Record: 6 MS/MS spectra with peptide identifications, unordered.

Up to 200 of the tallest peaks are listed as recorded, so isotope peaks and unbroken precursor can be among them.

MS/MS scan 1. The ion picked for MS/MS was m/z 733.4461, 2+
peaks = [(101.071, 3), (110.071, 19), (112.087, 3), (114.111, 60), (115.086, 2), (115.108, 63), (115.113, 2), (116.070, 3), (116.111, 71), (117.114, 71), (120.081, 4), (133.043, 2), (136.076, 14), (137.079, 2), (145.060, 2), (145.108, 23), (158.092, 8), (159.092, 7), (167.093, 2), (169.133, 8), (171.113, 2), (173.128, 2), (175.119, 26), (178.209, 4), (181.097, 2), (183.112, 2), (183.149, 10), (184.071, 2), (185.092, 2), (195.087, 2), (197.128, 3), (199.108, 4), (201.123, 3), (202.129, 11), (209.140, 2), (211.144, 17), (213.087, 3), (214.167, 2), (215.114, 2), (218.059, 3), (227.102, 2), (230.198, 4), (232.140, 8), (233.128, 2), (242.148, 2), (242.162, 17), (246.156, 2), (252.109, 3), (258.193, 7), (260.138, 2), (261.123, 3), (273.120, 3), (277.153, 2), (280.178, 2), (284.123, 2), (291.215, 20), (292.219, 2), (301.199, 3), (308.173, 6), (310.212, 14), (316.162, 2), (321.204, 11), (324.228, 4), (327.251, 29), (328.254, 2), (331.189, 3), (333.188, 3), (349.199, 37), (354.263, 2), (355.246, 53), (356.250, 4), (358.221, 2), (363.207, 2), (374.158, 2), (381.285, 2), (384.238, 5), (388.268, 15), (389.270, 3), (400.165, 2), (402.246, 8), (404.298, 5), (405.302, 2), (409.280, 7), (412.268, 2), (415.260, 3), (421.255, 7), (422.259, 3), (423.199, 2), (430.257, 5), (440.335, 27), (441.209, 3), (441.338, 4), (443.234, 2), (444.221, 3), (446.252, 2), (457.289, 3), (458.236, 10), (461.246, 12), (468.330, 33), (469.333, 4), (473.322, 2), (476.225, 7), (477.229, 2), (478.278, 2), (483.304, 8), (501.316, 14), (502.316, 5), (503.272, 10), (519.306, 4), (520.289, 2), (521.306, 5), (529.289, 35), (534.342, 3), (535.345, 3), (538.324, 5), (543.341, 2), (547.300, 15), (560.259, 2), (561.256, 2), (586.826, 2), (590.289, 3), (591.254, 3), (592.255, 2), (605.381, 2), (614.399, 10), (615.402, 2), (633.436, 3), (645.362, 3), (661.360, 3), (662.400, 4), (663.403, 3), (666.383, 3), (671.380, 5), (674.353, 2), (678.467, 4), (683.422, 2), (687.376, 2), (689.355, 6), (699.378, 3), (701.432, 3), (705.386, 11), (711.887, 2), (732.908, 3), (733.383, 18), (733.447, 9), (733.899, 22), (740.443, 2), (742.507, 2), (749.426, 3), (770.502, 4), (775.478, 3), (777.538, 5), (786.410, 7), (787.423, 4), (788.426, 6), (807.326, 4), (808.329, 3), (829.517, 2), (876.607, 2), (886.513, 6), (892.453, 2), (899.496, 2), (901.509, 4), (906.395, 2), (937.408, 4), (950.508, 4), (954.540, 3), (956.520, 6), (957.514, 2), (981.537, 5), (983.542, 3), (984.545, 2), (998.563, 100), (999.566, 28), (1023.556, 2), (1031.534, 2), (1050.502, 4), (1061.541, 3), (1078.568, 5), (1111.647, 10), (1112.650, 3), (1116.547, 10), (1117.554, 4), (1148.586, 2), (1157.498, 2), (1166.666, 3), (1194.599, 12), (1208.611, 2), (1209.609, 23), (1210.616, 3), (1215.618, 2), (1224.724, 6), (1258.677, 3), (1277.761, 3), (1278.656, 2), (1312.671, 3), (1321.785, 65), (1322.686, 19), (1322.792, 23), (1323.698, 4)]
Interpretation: (itraq4)-PLIPIVVEQTGR
Confidence in the match: very strong
Not ruled out: none
Modifications: an iTRAQ 4-plex tag on the N-terminus | Precursor error: -0.6 ppm | Backbone bonds with an ion: 11 of 11 | Protein's organism: Mus musculus
Peaks accounted for:
| m/z | ion |
|---|---|
| 175.119 | y1+ |
| 232.140 | y2+ |
| 333.188 | y3+ |
| 461.246 | y4+ |
| 590.289 | y5+ |
| 689.355 | y6+ |
| 788.426 | y7+ |
| 901.509 | y8+ |
| 998.563 | y9+ |
| 1111.647 | y10+ |
| 1224.724 | y11+ |
| 242.162 | b1+ |
| 355.246 | b2+ |
| 468.330 | b3+ |
| 678.467 | b5+ |
| 777.538 | b6+ |
| 876.607 | b7+ |
| 158.092 | y1-NH3+ |
| 215.114 | y2-NH3+ |
| 316.162 | y3-NH3+ |
| 443.234 | y4-H2O+ |
| 444.221 | y4-NH3+ |
| 981.537 | y9-NH3+ |
| 214.167 | a1+ |
| 327.251 | a2+ |
| 440.335 | a3+ |
| 733.447 | precursor++ |
| 310.212 | PIV internal |
| 324.228 | LIP internal |
| 409.280 | PIVV internal |
| 538.324 | PIVVE internal |
| 666.383 | PIVVEQ internal |
| 101.071 | immonium Q |
| 112.087 | immonium R-NH3 |
| 145.108 | intact tag |
| 114.111 | reporter ion |
| 115.108 | reporter ion |
| 115.113 | reporter ion |
| 116.111 | reporter ion |
| 117.114 | reporter ion |
| 328.254 | a2+ isotope |
| 356.250 | b2+ isotope |
| 441.338 | a3+ isotope |
| 469.333 | b3+ isotope |
| 999.566 | y9+ isotope |
| 1112.650 | y10+ isotope |

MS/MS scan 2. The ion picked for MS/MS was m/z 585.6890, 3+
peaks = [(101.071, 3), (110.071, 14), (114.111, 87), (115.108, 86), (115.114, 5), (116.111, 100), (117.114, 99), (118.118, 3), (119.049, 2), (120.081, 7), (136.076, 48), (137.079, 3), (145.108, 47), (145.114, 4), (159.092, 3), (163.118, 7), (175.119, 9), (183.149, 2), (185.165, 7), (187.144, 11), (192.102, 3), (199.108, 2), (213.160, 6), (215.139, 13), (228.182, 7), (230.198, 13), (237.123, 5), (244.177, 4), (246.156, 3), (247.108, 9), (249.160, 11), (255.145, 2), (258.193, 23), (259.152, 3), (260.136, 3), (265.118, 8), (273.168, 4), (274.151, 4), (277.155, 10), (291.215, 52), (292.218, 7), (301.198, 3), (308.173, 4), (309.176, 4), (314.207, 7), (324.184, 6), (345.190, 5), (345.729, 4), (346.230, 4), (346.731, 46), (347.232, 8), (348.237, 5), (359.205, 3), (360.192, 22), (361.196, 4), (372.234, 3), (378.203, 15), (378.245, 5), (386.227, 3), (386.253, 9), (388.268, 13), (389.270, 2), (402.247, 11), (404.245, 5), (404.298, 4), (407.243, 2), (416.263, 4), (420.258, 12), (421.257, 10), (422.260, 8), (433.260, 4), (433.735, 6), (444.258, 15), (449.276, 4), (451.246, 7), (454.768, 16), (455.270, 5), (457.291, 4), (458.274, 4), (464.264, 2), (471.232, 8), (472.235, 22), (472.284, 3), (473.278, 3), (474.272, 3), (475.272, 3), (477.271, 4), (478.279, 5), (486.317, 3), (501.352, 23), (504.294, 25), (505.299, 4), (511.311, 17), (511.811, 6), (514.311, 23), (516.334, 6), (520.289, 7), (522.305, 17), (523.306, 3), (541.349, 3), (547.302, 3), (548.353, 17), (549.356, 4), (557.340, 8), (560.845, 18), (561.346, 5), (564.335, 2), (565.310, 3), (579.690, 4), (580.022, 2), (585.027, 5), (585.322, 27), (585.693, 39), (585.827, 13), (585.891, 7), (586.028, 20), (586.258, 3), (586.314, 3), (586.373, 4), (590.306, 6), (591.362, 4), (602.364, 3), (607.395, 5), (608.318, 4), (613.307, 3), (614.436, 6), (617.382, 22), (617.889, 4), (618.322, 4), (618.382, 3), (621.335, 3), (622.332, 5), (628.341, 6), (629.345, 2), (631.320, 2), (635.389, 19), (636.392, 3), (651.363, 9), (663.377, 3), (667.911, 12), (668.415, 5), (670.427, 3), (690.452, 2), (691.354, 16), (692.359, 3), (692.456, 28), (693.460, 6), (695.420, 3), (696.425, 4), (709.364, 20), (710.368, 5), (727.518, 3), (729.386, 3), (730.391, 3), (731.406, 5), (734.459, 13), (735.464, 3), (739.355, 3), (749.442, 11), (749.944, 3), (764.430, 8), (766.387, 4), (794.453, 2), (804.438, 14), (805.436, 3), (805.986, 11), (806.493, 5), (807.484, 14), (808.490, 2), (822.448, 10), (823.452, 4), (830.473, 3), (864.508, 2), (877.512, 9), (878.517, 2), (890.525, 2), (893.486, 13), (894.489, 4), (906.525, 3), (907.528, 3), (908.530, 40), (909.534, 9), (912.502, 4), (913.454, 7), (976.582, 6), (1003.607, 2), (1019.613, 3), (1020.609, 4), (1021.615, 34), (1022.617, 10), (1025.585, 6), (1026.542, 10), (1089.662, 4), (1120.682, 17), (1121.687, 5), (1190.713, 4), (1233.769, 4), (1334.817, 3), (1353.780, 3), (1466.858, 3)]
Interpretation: (itraq4)-LYTLVITDK(itraq4)EK(itraq4)
Confidence in the match: very strong
Not ruled out: none
Modifications: an iTRAQ 4-plex tag on the N-terminus, an iTRAQ 4-plex tag on K9 and an iTRAQ 4-plex tag on K11 | Precursor error: -5.9 ppm | Backbone bonds with an ion: 10 of 10 | Protein's organism: Mus musculus
Peaks accounted for:
| m/z | ion |
|---|---|
| 291.215 | y1+ |
| 420.258 | y2+ |
| 692.456 | y3+ |
| 346.731 | y3++ |
| 807.484 | y4+ |
| 404.245 | y4++ |
| 908.530 | y5+ |
| 454.768 | y5++ |
| 1021.615 | y6+ |
| 511.311 | y6++ |
| 1120.682 | y7+ |
| 560.845 | y7++ |
| 1233.769 | y8+ |
| 617.382 | y8++ |
| 1334.817 | y9+ |
| 667.911 | y9++ |
| 749.442 | y10++ |
| 258.193 | b1+ |
| 522.305 | b3+ |
| 635.389 | b4+ |
| 734.459 | b5+ |
| 402.247 | y2-H2O+ |
| 890.525 | y5-H2O+ |
| 1003.607 | y6-H2O+ |
| 504.294 | b3-H2O+ |
| 230.198 | a1+ |
| 607.395 | a4+ |
| 579.690 | precursor-H2O+++ |
| 585.693 | precursor+++ |
| 185.165 | LV-CO internal |
| 187.144 | TL-CO internal |
| 213.160 | LV internal |
| 215.139 | TL internal |
| 237.123 | YT-CO internal |
| 247.108 | YT-H2O internal |
| 265.118 | YT internal |
| 314.207 | TLV internal |
| 360.192 | YTL-H2O internal |
| 378.203 | YTL internal |
| 477.271 | YTLV internal |
| 602.364 | ITDK(itraq4) internal |
| 618.322 | TDK(itraq4)E internal |
| 136.076 | immonium Y |
| 145.108 | intact tag |
| 114.111 | reporter ion |
| 115.108 | reporter ion |
| 115.114 | reporter ion |
| 116.111 | reporter ion |
| 117.114 | reporter ion |
| 118.118 | reporter ion isotope |
| 137.079 | immonium Y isotope |
| 292.218 | y1+ isotope |
| 347.232 | y3++ isotope |
| 361.196 | YTL-H2O internal isotope |
| 455.270 | y5++ isotope |
| 505.299 | b3-H2O+ isotope |
| 511.811 | y6++ isotope |
| 523.306 | b3+ isotope |
| 561.346 | y7++ isotope |
| 580.022 | precursor-H2O+++ isotope |
| 586.028 | precursor+++ isotope |
| 617.889 | y8++ isotope |
| 636.392 | b4+ isotope |
| 668.415 | y9++ isotope |
| 693.460 | y3+ isotope |
| 735.464 | b5+ isotope |
| 749.944 | y10++ isotope |
| 808.490 | y4+ isotope |
| 909.534 | y5+ isotope |
| 1022.617 | y6+ isotope |
| 1121.687 | y7+ isotope |

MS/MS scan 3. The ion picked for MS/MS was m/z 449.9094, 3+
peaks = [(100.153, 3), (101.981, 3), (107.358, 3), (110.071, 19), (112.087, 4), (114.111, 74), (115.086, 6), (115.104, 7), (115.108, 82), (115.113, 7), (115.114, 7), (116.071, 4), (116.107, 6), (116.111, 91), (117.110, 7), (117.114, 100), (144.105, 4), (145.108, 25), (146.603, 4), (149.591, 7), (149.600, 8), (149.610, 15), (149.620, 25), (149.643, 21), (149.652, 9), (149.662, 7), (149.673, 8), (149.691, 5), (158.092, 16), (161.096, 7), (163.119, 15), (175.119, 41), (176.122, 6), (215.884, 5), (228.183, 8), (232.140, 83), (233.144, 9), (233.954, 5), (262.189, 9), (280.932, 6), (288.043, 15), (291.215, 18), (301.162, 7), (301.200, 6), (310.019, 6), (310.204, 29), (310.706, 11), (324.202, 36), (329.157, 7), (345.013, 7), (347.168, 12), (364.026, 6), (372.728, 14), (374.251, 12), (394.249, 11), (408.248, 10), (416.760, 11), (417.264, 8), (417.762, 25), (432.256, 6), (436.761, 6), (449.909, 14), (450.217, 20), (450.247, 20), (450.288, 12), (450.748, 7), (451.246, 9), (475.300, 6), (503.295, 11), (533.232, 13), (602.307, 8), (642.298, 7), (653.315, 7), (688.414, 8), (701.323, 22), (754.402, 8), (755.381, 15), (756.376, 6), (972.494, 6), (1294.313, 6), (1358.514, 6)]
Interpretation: (itraq4)-TK(itraq4)EPAGEN(deam)GR
Confidence in the match: very strong
Not ruled out: none
Modifications: an iTRAQ 4-plex tag on the N-terminus, an iTRAQ 4-plex tag on K2 and deamidation on N8 | Precursor error: +2.2 ppm | Backbone bonds with an ion: 7 of 9 | Protein's organism: Mus musculus
Peaks accounted for:
| m/z | ion |
|---|---|
| 175.119 | y1+ |
| 232.140 | y2+ |
| 347.168 | y3+ |
| 533.232 | y5+ |
| 701.323 | y7+ |
| 324.202 | b3++ |
| 372.728 | b4++ |
| 408.248 | b5++ |
| 436.761 | b6++ |
| 158.092 | y1-NH3+ |
| 329.157 | y3-H2O+ |
| 449.909 | precursor+++ |
| 112.087 | immonium R-NH3 |
| 145.108 | intact tag |
| 114.111 | reporter ion |
| 115.104 | reporter ion |
| 115.108 | reporter ion |
| 115.113 | reporter ion |
| 115.114 | reporter ion |
| 116.107 | reporter ion |
| 116.111 | reporter ion |
| 117.110 | reporter ion |
| 117.114 | reporter ion |
| 176.122 | y1+ isotope |
| 233.144 | y2+ isotope |
| 450.247 | precursor+++ isotope |

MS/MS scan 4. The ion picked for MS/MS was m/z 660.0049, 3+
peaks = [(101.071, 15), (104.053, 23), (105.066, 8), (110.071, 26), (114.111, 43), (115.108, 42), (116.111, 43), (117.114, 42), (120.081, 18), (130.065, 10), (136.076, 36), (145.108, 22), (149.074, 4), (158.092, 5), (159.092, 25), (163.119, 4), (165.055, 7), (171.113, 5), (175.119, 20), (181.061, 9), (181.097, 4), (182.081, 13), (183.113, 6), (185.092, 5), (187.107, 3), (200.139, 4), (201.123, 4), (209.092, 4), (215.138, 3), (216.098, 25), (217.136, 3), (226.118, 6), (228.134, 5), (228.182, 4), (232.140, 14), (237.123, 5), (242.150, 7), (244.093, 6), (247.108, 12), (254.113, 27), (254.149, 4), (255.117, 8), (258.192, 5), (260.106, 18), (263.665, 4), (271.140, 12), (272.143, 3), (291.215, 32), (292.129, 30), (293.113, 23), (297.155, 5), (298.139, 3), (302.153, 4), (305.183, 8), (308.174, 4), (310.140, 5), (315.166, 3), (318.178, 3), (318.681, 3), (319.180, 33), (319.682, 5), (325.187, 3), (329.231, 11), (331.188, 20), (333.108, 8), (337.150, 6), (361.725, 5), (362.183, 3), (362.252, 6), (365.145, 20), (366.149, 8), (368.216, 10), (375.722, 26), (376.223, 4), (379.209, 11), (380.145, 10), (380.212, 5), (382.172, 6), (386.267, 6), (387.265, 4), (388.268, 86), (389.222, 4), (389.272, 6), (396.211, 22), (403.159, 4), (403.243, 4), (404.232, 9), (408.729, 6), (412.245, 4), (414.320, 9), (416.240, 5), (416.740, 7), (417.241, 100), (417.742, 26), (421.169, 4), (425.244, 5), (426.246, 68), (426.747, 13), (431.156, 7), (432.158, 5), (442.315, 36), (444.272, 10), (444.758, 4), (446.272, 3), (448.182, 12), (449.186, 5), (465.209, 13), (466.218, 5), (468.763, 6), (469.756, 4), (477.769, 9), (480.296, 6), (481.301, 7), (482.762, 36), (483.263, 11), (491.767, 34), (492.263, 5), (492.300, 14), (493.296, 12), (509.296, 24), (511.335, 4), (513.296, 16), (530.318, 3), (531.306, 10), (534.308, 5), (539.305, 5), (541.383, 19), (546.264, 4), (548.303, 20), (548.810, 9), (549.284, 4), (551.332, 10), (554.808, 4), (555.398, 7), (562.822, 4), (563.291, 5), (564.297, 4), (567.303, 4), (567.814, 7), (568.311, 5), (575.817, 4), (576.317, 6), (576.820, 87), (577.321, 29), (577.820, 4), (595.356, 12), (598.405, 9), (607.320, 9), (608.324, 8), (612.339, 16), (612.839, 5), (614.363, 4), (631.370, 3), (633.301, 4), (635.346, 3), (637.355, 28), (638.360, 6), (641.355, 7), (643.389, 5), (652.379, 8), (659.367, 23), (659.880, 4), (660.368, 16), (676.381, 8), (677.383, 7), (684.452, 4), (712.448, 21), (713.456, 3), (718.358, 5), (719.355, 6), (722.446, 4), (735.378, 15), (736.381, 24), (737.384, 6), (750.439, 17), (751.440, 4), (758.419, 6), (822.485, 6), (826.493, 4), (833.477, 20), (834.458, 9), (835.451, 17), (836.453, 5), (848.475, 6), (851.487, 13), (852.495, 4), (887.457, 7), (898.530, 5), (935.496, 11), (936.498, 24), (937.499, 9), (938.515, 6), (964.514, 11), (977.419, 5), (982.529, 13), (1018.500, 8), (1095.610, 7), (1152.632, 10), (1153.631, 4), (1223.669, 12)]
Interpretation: (itraq4)-GGHLQLTMLGAMQVSQY
Confidence in the match: very strong
Not ruled out: none
Modifications: an iTRAQ 4-plex tag on the N-terminus | Precursor error: -0.3 ppm | Backbone bonds with an ion: 11 of 16
Peaks accounted for:
| m/z | ion |
|---|---|
| 182.081 | y1+ |
| 310.140 | y2+ |
| 396.211 | b3+ |
| 509.296 | b4+ |
| 637.355 | b5+ |
| 319.180 | b5++ |
| 750.439 | b6+ |
| 375.722 | b6++ |
| 851.487 | b7+ |
| 426.246 | b7++ |
| 982.529 | b8+ |
| 491.767 | b8++ |
| 1095.610 | b9+ |
| 1152.632 | b10+ |
| 576.820 | b10++ |
| 1223.669 | b11+ |
| 612.339 | b11++ |
| 292.129 | y2-H2O+ |
| 293.113 | y2-NH3+ |
| 380.145 | y3-NH3+ |
| 833.477 | b7-H2O+ |
| 834.458 | b7-NH3+ |
| 417.241 | b7-H2O++ |
| 964.514 | b8-H2O+ |
| 482.762 | b8-H2O++ |
| 539.305 | b9-H2O++ |
| 567.814 | b10-H2O++ |
| 368.216 | a3+ |
| 481.301 | a4+ |
| 722.446 | a6+ |
| 171.113 | LG internal |
| 187.107 | VS internal |
| 200.139 | QV-CO internal |
| 215.138 | LT internal |
| 216.098 | SQ internal |
| 228.134 | QV internal |
| 242.150 | LQ internal |
| 260.106 | MQ internal |
| 297.155 | QVS-H2O internal |
| 302.153 | MLG internal |
| 308.174 | GHL internal |
| 315.166 | QVS internal |
| 379.209 | HLQ internal |
| 101.071 | immonium Q |
| 104.053 | immonium M |
| 110.071 | immonium H |
| 136.076 | immonium Y |
| 145.108 | intact tag |
| 114.111 | reporter ion |
| 115.108 | reporter ion |
| 116.111 | reporter ion |
| 117.114 | reporter ion |
| 319.682 | b5++ isotope |
| 376.223 | b6++ isotope |
| 380.212 | HLQ internal isotope |
| 417.742 | b7-H2O++ isotope |
| 426.747 | b7++ isotope |
| 483.263 | b8-H2O++ isotope |
| 568.311 | b10-H2O++ isotope |
| 577.321 | b10++ isotope |
| 577.820 | b10++ 2nd isotope |
| 612.839 | b11++ isotope |
| 638.360 | b5+ isotope |
| 751.440 | b6+ isotope |
| 852.495 | b7+ isotope |
| 1153.631 | b10+ isotope |

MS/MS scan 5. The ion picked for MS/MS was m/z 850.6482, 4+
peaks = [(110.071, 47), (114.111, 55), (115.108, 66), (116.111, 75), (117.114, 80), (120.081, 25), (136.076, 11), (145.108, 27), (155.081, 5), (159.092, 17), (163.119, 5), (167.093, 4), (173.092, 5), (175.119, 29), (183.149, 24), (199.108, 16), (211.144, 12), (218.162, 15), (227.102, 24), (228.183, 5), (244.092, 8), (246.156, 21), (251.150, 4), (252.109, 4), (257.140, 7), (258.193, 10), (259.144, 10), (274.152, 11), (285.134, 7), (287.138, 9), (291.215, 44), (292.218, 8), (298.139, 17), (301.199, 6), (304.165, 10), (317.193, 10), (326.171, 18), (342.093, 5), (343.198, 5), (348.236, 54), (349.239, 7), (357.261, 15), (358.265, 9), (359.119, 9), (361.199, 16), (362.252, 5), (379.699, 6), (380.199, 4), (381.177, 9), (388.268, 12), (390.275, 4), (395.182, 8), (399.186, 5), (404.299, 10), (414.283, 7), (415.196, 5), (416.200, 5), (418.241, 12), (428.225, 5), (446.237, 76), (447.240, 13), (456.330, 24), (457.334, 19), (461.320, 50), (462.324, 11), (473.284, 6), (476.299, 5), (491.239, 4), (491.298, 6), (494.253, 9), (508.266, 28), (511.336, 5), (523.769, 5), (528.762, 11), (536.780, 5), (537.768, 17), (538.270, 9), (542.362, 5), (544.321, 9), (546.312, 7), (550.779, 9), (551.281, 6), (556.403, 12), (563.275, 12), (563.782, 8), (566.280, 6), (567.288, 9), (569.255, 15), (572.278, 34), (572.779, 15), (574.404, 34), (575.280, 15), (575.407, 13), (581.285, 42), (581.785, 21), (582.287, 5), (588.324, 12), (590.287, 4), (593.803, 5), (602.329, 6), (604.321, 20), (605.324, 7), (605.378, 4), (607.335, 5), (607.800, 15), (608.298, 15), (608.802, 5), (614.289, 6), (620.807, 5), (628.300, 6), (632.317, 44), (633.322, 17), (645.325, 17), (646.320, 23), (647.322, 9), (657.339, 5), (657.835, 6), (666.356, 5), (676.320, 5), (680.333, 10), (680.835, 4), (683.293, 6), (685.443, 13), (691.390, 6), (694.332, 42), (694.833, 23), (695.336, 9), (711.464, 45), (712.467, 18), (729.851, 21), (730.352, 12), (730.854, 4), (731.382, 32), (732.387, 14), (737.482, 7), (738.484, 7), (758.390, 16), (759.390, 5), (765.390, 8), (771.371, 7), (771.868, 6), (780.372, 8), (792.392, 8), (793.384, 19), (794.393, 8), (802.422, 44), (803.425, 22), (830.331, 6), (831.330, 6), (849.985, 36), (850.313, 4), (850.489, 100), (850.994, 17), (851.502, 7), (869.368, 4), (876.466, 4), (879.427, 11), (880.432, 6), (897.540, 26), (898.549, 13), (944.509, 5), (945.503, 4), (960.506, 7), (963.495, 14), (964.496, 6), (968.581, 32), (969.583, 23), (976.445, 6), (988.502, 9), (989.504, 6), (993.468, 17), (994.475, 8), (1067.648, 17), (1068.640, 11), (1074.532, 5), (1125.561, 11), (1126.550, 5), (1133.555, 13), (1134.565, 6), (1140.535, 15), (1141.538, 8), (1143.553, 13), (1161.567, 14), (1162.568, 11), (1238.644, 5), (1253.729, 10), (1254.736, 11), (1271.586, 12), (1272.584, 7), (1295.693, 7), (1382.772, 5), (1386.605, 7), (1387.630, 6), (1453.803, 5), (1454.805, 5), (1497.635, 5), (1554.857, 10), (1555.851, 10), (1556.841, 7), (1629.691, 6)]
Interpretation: (itraq4)-SASRPDAGTSSPEATPLDQDMFNSFHFWR selected as M+1
Confidence in the match: very strong
Not ruled out: none
Modifications: an iTRAQ 4-plex tag on the N-terminus | Backbone bonds with an ion: 19 of 28 | Protein's organism: Mus musculus
Peaks accounted for:
| m/z | ion |
|---|---|
| 175.119 | y1+ |
| 361.199 | y2+ |
| 508.266 | y3+ |
| 645.325 | y4+ |
| 792.392 | y5+ |
| 879.427 | y6+ |
| 993.468 | y7+ |
| 1140.535 | y8+ |
| 1271.586 | y9+ |
| 1386.605 | y10+ |
| 1629.691 | y12+ |
| 546.312 | b4+ |
| 758.390 | b6+ |
| 379.699 | b6++ |
| 494.253 | b9++ |
| 1074.532 | b10+ |
| 537.768 | b10++ |
| 1161.567 | b11+ |
| 581.285 | b11++ |
| 694.332 | b13++ |
| 729.851 | b14++ |
| 780.372 | b15++ |
| 491.239 | y3-NH3+ |
| 628.300 | y4-NH3+ |
| 976.445 | y7-NH3+ |
| 1497.635 | y11-NH3+ |
| 528.762 | b10-H2O++ |
| 1143.553 | b11-H2O+ |
| 572.278 | b11-H2O++ |
| 620.807 | b12-H2O++ |
| 771.371 | b15-H2O++ |
| 244.092 | DAG internal |
| 298.139 | PEA internal |
| 326.171 | PLD internal |
| 359.119 | DQD internal |
| 399.186 | PEAT internal |
| 569.255 | PLDQD internal |
| 110.071 | immonium H |
| 120.081 | immonium F |
| 159.092 | immonium W |
| 145.108 | intact tag |
| 114.111 | reporter ion |
| 115.108 | reporter ion |
| 116.111 | reporter ion |
| 117.114 | reporter ion |
| 380.199 | b6++ isotope |
| 538.270 | b10++ isotope |
| 572.779 | b11-H2O++ isotope |
| 581.785 | b11++ isotope |
| 582.287 | b11++ 2nd isotope |
| 694.833 | b13++ isotope |
| 695.336 | b13++ 2nd isotope |
| 730.352 | b14++ isotope |
| 730.854 | b14++ 2nd isotope |
| 759.390 | b6+ isotope |
| 771.868 | b15-H2O++ isotope |
| 880.432 | y6+ isotope |
| 994.475 | y7+ isotope |
| 1141.538 | y8+ isotope |
| 1162.568 | b11+ isotope |
| 1272.584 | y9+ isotope |

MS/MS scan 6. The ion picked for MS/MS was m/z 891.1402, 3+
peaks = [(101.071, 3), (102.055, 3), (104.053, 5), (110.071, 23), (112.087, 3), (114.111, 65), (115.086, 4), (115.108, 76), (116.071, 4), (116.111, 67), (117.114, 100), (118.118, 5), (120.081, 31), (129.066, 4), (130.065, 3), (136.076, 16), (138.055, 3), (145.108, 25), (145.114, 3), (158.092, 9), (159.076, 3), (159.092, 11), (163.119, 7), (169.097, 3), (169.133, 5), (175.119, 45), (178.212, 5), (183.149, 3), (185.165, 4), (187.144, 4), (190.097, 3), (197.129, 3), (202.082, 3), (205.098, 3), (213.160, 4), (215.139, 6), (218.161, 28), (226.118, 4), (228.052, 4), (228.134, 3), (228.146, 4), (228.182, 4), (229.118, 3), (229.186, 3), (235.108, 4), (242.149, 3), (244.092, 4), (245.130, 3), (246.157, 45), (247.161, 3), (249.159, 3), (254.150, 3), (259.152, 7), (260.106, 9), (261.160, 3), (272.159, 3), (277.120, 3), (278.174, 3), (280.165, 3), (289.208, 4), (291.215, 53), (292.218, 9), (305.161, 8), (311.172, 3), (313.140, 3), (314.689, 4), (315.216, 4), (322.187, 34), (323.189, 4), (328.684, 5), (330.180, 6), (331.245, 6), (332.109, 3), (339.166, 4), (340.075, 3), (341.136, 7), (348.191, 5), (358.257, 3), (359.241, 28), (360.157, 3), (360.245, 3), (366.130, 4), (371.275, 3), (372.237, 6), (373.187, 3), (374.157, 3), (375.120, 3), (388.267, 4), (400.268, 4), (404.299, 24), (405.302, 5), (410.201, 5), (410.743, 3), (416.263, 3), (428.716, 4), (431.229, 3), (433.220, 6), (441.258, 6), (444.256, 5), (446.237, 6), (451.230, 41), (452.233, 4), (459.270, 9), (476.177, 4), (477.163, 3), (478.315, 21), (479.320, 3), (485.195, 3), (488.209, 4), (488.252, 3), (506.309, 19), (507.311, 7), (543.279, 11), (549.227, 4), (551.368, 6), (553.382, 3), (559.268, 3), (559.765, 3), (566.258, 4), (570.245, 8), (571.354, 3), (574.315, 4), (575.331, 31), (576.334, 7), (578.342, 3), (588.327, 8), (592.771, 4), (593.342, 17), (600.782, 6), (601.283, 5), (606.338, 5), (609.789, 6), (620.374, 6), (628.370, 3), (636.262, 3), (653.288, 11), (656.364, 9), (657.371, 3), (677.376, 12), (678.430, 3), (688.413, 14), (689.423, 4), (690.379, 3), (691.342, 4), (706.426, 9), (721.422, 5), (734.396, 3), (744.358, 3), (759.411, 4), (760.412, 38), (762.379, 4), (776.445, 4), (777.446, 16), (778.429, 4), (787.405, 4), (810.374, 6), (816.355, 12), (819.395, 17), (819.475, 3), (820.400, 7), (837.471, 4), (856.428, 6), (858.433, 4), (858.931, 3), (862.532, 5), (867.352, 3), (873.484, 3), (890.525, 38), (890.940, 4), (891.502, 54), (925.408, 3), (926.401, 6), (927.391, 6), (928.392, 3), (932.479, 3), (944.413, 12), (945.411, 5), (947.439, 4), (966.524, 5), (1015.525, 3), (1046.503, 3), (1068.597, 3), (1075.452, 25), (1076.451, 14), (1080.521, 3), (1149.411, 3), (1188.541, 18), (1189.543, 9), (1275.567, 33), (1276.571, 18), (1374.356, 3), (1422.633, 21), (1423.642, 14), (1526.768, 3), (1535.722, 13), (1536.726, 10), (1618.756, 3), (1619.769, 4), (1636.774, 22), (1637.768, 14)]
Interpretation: (itraq4)-FHNIMSNETIGTLSFLTSEIK(itraq4) selected as M+1
Confidence in the match: strong
Not ruled out: none
Modifications: an iTRAQ 4-plex tag on the N-terminus and an iTRAQ 4-plex tag on K21 | Backbone bonds with an ion: 10 of 20 | Protein's organism: Mus musculus
Peaks accounted for:
| m/z | ion |
|---|---|
| 291.215 | y1+ |
| 404.299 | y2+ |
| 620.374 | y4+ |
| 721.422 | y5+ |
| 1068.597 | y8+ |
| 777.446 | y13++ |
| 543.279 | b3+ |
| 656.364 | b4+ |
| 328.684 | b4++ |
| 787.405 | b5+ |
| 559.268 | b8++ |
| 609.789 | b9++ |
| 856.428 | b6-H2O+ |
| 428.716 | b6-H2O++ |
| 600.782 | b9-H2O++ |
| 628.370 | a4+ |
| 759.411 | a5+ |
| 102.055 | immonium E |
| 104.053 | immonium M |
| 110.071 | immonium H |
| 120.081 | immonium F |
| 145.108 | intact tag |
| 114.111 | reporter ion |
| 115.108 | reporter ion |
| 116.111 | reporter ion |
| 117.114 | reporter ion |
| 118.118 | reporter ion isotope |
| 292.218 | y1+ isotope |
| 405.302 | y2+ isotope |
| 559.765 | b8++ isotope |
| 601.283 | b9-H2O++ isotope |
| 657.371 | b4+ isotope |
| 760.412 | a5+ isotope |

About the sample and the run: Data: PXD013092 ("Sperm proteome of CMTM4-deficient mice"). Sample from Mus musculus. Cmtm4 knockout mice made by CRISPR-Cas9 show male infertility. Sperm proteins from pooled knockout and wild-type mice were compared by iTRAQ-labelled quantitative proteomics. Experimental condition: material: sperm; itraq mix: Cmtm4 knockout and wild type. Proteins were proteolysed with trypsin. Acquisition was done on Q Exactive.